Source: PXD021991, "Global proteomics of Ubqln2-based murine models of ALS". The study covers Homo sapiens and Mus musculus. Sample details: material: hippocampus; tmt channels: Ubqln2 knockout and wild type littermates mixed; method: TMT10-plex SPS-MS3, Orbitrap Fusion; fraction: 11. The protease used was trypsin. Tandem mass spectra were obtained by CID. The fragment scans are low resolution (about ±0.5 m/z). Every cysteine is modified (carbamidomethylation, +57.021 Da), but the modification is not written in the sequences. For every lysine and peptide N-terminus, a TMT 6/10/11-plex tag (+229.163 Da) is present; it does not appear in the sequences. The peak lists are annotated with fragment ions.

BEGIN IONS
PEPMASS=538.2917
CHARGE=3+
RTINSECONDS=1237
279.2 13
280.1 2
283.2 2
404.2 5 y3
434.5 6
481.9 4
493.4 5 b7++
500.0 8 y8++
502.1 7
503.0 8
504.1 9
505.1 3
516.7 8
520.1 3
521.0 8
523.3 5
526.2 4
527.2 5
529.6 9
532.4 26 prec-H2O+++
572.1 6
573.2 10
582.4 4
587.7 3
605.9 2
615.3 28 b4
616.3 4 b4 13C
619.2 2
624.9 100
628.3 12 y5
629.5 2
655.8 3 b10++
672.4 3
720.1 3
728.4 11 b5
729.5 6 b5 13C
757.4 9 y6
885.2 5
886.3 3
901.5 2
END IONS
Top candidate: SQGIIQESHTQR (prob. 0.99)
Chemical formula: C64[13C]4H114N21[15N]O23
Calculated monoisotopic mass: 1611.8532 Da
Intensity explained: 33%
Backbone bonds with an ion: 6 of 11
Source protein: Nesprin-1 (Syne1, Q6ZWR6)
Position in protein: 5080-5091